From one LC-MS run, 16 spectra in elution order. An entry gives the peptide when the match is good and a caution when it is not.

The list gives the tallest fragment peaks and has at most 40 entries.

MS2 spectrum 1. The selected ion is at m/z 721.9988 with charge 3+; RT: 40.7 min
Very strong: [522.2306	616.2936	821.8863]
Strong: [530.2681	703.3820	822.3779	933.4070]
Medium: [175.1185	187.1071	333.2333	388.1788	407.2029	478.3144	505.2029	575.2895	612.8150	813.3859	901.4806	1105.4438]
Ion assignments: {"y(1)": 175.1185, "y(11)++": 530.2681, "y(13)++": 616.2936, "y(17)++": 821.8863, "b(3)": 407.2029, "b(4)": 522.2306, "b(8)": 933.4070, "b(10)": 1105.4438, "y(8)-NH3": 813.3859, "b(4)-NH3": 505.2029}
Possible peptides:
1. RYSDPAQN(+0.98)GDAASPGSGSNRR (confidence 90%)
Mods: deamidation on N8 | Explained intensity: 73% | Backbone bonds with an ion: 5 of 20 | Order not shown by the fragments: R1-S3, P5-N8, G9-D10, A11-R20

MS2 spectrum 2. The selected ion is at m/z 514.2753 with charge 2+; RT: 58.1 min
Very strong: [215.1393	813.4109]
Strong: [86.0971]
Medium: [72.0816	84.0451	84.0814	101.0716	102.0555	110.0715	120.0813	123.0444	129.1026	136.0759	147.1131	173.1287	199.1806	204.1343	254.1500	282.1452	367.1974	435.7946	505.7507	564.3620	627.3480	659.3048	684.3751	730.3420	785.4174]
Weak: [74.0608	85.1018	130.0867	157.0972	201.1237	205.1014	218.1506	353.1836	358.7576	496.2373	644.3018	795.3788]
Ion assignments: {"y(2)": 215.1393, "b(5)": 627.3480, "b(6)": 684.3751, "b(7)": 813.4109, "a(2)": 199.1806, "a(7)": 785.4174, "V immonium": 72.0816, "E-H2O immonium": 84.0451, "L/I immonium": 86.0971, "E immonium": 102.0555}
Possible peptides:
1. ILREDGEPV (confidence 45%)
2. none of these (confidence 55%)

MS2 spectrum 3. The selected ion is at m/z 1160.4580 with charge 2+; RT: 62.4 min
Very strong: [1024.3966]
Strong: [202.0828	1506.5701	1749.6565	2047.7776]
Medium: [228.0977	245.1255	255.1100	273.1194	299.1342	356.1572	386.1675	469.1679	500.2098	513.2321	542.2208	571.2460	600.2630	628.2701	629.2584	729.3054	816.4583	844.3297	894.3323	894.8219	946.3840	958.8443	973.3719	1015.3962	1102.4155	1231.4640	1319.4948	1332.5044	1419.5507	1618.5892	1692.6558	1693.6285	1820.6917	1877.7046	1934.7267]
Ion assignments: {"y(4)": 513.2321, "y(5)": 600.2630, "y(6)": 729.3054, "y(7)": 844.3297, "y(8)": 973.3719, "y(9)": 1102.4155, "y(10)": 1231.4640, "y(11)": 1332.5044, "y(12)": 1419.5507, "y(13)": 1506.5701, "y(15)": 1692.6558, "y(16)": 1749.6565, "y(17)": 1820.6917, "y(18)": 1877.7046, "y(19)": 1934.7267, "y(20)": 2047.7776, "y(20)++": 1024.3966, "b(3)": 202.0828, "b(4)": 273.1194, "b(5)": 386.1675, "b(7)": 500.2098, "b(8)": 571.2460, "b(9)": 628.2701, "y(20)-H2O++": 1015.3962, "b(4)-H2O": 255.1100, "a(4)": 245.1255, "P(+15.99)GG internal": 228.0977, "GGAP(+15.99) internal": 299.1342, "P(+15.99)GGAG internal": 356.1572, "DESH internal": 469.1679}
Possible peptides:
1. SGGAP(+15.99)GGAGGESSTEEEDESHDEL (confidence 90%)
Mods: oxidation on P5 | Explained intensity: 86% | Backbone bonds with an ion: 17 of 23 | Order not shown by the fragments: S1-G3, G10-E11, H21-L24

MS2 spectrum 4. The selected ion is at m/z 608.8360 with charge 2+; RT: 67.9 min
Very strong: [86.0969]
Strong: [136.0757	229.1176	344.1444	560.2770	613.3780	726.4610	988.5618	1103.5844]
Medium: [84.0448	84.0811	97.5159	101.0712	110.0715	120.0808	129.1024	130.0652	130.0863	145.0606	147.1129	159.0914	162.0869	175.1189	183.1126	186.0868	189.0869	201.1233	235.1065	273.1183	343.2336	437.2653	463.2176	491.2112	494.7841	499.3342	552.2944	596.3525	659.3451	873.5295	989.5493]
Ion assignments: {"y(1)": 147.1129, "y(3)": 343.2336, "y(4)": 499.3342, "y(5)": 613.3780, "y(6)": 726.4610, "y(7)": 873.5295, "y(7)++": 437.2653, "y(8)": 988.5618, "y(8)++": 494.7841, "y(9)": 1103.5844, "y(9)++": 552.2944, "b(2)": 229.1176, "b(3)": 344.1444, "b(4)": 491.2112, "y(1)-H2O": 129.1024, "y(1)-NH3": 130.0863, "y(5)-NH3": 596.3525, "a(2)": 201.1233, "a(4)": 463.2176, "K-NH3 immonium": 84.0811, "L/I immonium": 86.0969, "F immonium": 120.0808}
Possible peptides:
1. LDN(+0.98)FINRPVK (confidence 99%)
Mods: deamidation on N3 | Explained intensity: 68% | Backbone bonds with an ion: 8 of 9 | Order not shown by the fragments: P8-V9

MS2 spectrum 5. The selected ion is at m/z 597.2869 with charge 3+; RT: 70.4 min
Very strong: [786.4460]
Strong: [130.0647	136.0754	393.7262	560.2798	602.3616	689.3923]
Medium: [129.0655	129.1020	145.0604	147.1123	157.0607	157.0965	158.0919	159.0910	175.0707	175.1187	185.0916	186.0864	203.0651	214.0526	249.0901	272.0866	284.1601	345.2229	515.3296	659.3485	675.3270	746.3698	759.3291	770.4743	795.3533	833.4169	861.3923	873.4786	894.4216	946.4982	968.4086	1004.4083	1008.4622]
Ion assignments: {"y(1)": 175.1187, "y(3)": 345.2229, "y(5)": 515.3296, "y(6)": 602.3616, "y(7)": 689.3923, "y(8)": 786.4460, "y(8)++": 393.7262, "y(9)": 873.4786, "b(2)": 203.0651, "b(9)": 1004.4083, "y(1)-NH3": 158.0919, "b(3)-H2O": 272.0866, "a(2)": 175.0707, "SG internal": 145.0604, "SP-CO internal": 157.0965, "SP internal": 185.0916}
Possible peptides:
1. N(+0.98)SSFQHNTSPSSGIGIR (confidence 95%)
Mods: deamidation on N1 | Explained intensity: 49% | Backbone bonds with an ion: 8 of 16 | Order not shown by the fragments: N1-S2, S3-T8, G13-I14, G15-I16

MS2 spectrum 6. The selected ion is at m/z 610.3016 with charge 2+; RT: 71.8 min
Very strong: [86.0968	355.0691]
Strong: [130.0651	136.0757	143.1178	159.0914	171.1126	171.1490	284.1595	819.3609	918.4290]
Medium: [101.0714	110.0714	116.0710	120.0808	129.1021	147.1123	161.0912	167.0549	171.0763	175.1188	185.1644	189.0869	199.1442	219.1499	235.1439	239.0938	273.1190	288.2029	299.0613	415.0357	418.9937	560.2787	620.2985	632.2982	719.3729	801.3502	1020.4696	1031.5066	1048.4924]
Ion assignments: {"y(1)": 147.1123, "y(5)": 620.2985, "y(6)": 719.3729, "y(9)": 1048.4924, "b(2)": 171.1126, "y(1)-H2O": 129.1021, "a(2)": 143.1178, "W immonium": 159.0914}
Possible peptides:
1. VAEEAVTGWEK isolated at M+1 (confidence 70%)
2. none of these (confidence 30%)

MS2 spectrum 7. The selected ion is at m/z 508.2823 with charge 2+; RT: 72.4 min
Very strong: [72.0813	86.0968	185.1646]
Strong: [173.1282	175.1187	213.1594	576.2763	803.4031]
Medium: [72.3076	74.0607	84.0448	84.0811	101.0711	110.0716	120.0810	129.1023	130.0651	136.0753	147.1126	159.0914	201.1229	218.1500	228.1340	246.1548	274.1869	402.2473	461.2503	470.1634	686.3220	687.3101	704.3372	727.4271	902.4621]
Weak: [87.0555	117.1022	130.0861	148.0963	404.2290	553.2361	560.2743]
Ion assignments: {"y(1)": 147.1126, "y(2)": 218.1500, "y(3)": 404.2290, "y(4)": 461.2503, "y(5)": 576.2763, "y(6)": 704.3372, "y(7)": 803.4031, "b(2)": 213.1594, "y(1)-H2O": 129.1023, "y(1)-NH3": 130.0861, "y(2)-NH3": 201.1229, "y(6)-NH3": 687.3101, "a(2)": 185.1646, "VQ internal": 228.1340, "V immonium": 72.0813, "Q-NH3 immonium": 84.0448, "K-NH3 immonium": 84.0811, "L/I immonium": 86.0968, "Q immonium": 101.0711, "W immonium": 159.0914}
Possible peptides:
1. LVVQN(+0.98)GWAK (confidence 99%)
Mods: deamidation on N5 | Explained intensity: 74% | Backbone bonds with an ion: 7 of 8 | Order not shown by the fragments: L1-V2

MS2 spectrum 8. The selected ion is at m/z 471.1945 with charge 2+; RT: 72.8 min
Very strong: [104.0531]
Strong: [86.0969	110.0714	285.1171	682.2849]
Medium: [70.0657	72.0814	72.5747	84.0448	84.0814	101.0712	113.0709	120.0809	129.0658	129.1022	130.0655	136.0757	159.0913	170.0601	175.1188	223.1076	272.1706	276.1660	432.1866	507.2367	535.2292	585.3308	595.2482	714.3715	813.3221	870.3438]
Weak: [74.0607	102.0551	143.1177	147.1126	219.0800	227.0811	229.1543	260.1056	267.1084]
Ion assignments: {"y(2)": 285.1171, "y(3)": 432.1866, "y(4)": 595.2482, "y(5)": 682.2849, "y(6)": 813.3221, "y(7)": 870.3438, "b(2)": 129.0658, "b(3)": 260.1056, "y(2)-H2O": 267.1084, "a(2)": 101.0712, "MS internal": 219.0800, "SYFH internal": 535.2292, "E-H2O immonium": 84.0448, "E immonium": 102.0551, "M immonium": 104.0531, "H immonium": 110.0714, "F immonium": 120.0809, "Y immonium": 136.0757}
Possible peptides:
1. AGMSYFHE (confidence 99%)
Mods: none | Explained intensity: 60% | Backbone bonds with an ion: 6 of 7 | Order not shown by the fragments: H7-E8

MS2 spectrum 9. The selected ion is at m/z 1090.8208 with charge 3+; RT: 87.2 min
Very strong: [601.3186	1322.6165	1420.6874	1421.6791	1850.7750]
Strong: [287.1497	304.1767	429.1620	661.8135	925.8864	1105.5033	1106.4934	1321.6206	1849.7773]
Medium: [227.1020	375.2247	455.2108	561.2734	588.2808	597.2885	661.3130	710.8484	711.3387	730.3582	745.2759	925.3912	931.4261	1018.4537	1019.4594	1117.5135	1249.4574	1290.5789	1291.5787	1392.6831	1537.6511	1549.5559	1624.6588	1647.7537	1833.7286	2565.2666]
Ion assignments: {"y(3)": 375.2247, "y(5)": 601.3186, "y(6)": 730.3582, "y(9)": 1019.4594, "y(10)": 1106.4934, "y(12)": 1291.5787, "y(14)": 1537.6511, "y(15)": 1624.6588, "y(17)": 1850.7750, "y(17)++": 925.8864, "b(2)": 304.1767, "b(10)++": 561.2734, "b(12)": 1321.6206, "b(12)++": 661.3130, "b(13)": 1420.6874, "b(13)++": 710.8484, "y(17)-NH3": 1833.7286, "b(2)-NH3": 287.1497, "b(11)-NH3++": 588.2808, "b(21)-H2O++": 1117.5135, "PE internal": 227.1020, "PESD internal": 429.1620, "b(12)++ iso1": 661.8135, "b(12) iso1": 1322.6165, "b(13) iso1": 1421.6791}
Possible peptides:
1. FRPPPPQGDEAEVPESDMGQSSSN(+0.98)EPEVEK (confidence 55%)
2. FRPPPPQGDEAEVPESDMGQSSSNEPEVEK isolated at M+1 (confidence 20%)
3. FRPPPPQGDEAEVPESDMGQ(+0.98)SSSNEPEVEK (confidence 10%)
4. none of these (confidence 15%)

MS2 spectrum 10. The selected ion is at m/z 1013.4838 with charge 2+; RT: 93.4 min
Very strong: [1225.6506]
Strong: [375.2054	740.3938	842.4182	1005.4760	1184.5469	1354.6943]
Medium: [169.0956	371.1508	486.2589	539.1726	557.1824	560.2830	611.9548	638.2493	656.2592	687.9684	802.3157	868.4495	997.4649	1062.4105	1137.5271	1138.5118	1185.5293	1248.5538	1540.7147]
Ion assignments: {"y(3)": 375.2054, "y(5)": 560.2830, "y(8)": 842.4182, "y(9)": 1005.4760, "b(4)": 486.2589}
Possible peptides:
1. LDKEFQQMYPANANPMK isolated at M+1 (confidence 85%)
2. none of these (confidence 15%)
Mods: none | Explained intensity: 25% | Backbone bonds with an ion: 5 of 16 | Order not shown by the fragments: L1-E4, F5-M8, P10-N12, A13-N14, P15-K17

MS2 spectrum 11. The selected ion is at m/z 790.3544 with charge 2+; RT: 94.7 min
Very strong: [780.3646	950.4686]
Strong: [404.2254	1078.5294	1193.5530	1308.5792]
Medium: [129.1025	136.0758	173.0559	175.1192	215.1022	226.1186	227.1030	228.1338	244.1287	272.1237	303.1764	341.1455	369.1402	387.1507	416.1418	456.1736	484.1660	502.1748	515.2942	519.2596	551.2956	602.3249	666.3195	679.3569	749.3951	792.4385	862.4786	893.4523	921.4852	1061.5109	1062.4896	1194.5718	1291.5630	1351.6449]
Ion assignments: {"y(1)": 175.1192, "y(3)": 303.1764, "y(4)": 404.2254, "y(6)": 666.3195, "y(7)": 780.3646, "y(8)": 893.4523, "y(9)": 950.4686, "y(10)": 1078.5294, "y(11)": 1193.5530, "y(12)": 1308.5792, "b(2)": 173.0559, "b(3)": 272.1237, "b(4)": 387.1507, "b(5)": 502.1748, "y(10)-NH3": 1061.5109, "y(12)-NH3": 1291.5630, "b(4)-H2O": 369.1402, "b(5)-H2O": 484.1660, "a(3)": 244.1287, "VD internal": 215.1022, "IN internal": 228.1338, "DDQG internal": 416.1418}
Possible peptides:
1. N(+0.98)GVDDQGINFDTGAR (confidence 98%)
Mods: deamidation on N1 | Explained intensity: 72% | Backbone bonds with an ion: 11 of 14 | Order not shown by the fragments: N1-G2, F10-D11, G13-A14

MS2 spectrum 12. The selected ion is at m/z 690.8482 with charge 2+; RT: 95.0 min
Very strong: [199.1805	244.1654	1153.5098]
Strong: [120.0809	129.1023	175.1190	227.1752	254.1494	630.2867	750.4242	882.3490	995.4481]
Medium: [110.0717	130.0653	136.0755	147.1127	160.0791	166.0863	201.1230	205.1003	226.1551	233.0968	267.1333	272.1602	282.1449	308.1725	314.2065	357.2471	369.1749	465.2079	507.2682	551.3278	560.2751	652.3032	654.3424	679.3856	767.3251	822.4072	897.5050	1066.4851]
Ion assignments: {"y(1)": 175.1190, "y(5)": 652.3032, "y(6)": 767.3251, "y(7)": 882.3490, "y(8)": 995.4481, "y(9)": 1066.4851, "y(10)": 1153.5098, "b(2)": 227.1752, "b(3)": 314.2065, "a(2)": 199.1805, "LS internal": 201.1230, "LSA-H2O internal": 254.1494, "LSA internal": 272.1602, "F immonium": 120.0809}
Possible peptides:
1. ILSALDDQSFDR isolated at M+1 (confidence 99%)
Mods: none | Explained intensity: 51% | Backbone bonds with an ion: 7 of 11 | Order not shown by the fragments: Q8-D11

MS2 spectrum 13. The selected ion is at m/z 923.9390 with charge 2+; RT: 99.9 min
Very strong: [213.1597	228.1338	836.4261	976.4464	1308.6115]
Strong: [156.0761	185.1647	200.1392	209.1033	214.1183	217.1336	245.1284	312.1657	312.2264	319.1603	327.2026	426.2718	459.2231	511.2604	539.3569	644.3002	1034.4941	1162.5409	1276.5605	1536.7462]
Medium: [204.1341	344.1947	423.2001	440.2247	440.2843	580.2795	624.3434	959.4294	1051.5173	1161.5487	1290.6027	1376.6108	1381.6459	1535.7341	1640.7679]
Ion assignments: {"y(2)": 204.1341, "y(3)": 319.1603, "y(9)": 976.4464, "y(12)": 1276.5605, "b(2)": 228.1338, "b(13)": 1381.6459, "y(9)-NH3": 959.4294, "a(2)": 200.1392, "PFV internal": 344.1947, "PFVD internal": 459.2231, "PFVDAN internal": 644.3002}
Possible peptides:
1. INPFVDANPNANNFN(+0.98)GK (confidence 98%)
Mods: deamidation on N15 | Explained intensity: 28% | Backbone bonds with an ion: 6 of 16 | Order not shown by the fragments: I1-N2, P3-V5, D6-N8, P9-N13, G16-K17

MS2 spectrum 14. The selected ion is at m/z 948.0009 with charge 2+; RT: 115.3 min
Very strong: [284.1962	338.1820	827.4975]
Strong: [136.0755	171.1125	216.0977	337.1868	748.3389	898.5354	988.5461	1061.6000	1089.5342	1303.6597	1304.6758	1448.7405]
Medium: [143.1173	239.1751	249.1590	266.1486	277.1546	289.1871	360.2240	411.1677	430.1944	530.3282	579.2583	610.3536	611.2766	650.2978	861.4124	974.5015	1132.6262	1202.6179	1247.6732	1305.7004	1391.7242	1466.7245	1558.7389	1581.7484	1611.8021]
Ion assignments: {"y(3)": 289.1871, "y(4)": 360.2240, "y(6)": 530.3282, "y(9)": 827.4975, "y(10)": 898.5354, "y(11)": 1061.6000, "y(12)": 1132.6262, "y(13)": 1247.6732, "y(14)": 1304.6758, "y(15)": 1391.7242, "y(16)": 1448.7405, "y(17)": 1611.8021, "b(2)": 171.1125, "b(3)": 284.1962, "a(2)": 143.1173, "LY-CO internal": 249.1590, "LY internal": 277.1546, "Y immonium": 136.0755}
Possible peptides:
1. AVLYGSGN(+0.98)AYAPSLGLAAAK (confidence 99%)
Mods: deamidation on N8 | Explained intensity: 53% | Backbone bonds with an ion: 13 of 19 | Order not shown by the fragments: A1-V2, P12-L14, G15-L16, A18-K20

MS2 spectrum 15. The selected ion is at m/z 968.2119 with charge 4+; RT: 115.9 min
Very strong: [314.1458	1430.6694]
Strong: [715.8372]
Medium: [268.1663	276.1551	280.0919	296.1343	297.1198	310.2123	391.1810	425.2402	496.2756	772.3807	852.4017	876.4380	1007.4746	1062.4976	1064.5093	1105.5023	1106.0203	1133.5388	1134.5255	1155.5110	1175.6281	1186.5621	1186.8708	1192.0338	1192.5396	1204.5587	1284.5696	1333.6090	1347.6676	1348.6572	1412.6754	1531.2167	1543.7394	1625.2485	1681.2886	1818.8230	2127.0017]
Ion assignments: {"y(2)": 276.1551, "y(3)": 391.1810, "y(7)": 876.4380, "y(9)": 1062.4976, "y(10)": 1133.5388, "y(11)": 1204.5587, "y(12)": 1333.6090, "y(13)": 1430.6694, "y(13)++": 715.8372, "y(14)": 1543.7394, "y(14)++": 772.3807, "y(21)++": 1105.5023, "b(3)": 314.1458, "y(11)-H2O": 1186.5621, "y(13)-H2O": 1412.6754, "b(3)-H2O": 296.1343, "b(3)-NH3": 297.1198, "b(33)-H2O++": 1681.2886, "APV internal": 268.1663, "PVL internal": 310.2123, "PVLD internal": 425.2402, "PVLDA internal": 496.2756}
Possible peptides:
1. NQAPVLDAPFANHLGNGYSASSNLPEAAADEEKVDEK isolated at M+1 (confidence 40%)
2. NQAPVLDAPFANHLGN(+0.98)GYSASSNLPEAAADEEKVDEK (confidence 35%)
3. NQAPVLDAPFAN(+0.98)HLGNGYSASSNLPEAAADEEKVDEK (confidence 5%)
4. none of these (confidence 20%)

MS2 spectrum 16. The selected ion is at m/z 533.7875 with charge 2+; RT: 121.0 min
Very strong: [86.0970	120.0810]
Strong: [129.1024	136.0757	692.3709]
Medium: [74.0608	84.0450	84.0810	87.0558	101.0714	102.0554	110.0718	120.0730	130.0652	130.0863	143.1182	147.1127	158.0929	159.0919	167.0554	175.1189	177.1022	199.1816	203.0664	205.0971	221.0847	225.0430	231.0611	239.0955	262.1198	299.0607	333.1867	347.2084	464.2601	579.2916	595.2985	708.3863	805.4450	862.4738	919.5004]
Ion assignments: {"y(1)": 175.1189, "y(4)": 464.2601, "y(5)": 579.2916, "y(6)": 692.3709, "y(7)": 805.4450, "y(8)": 862.4738, "y(9)": 919.5004, "b(2)": 205.0971, "b(3)": 262.1198, "y(1)-NH3": 158.0929, "a(2)": 177.1022, "L/I immonium": 86.0970, "F immonium": 120.0810}
Possible peptides:
1. FGGLLDFAAR (confidence 99%)
Mods: none | Explained intensity: 53% | Backbone bonds with an ion: 7 of 9 | Order not shown by the fragments: F7-A9

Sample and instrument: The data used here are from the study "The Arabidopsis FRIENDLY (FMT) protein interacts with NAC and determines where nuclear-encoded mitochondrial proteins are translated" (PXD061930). Taxonomy: Arabidopsis thaliana. Recorded for this sample: material: seedlings; time: 8 days growth, 6 h biotin labelling; medium: liquid medium; extract: streptavidin-purified biotinylated proteins, on-bead trypsin digest. Protease used: trypsin. Data were collected on Q Exactive Plus.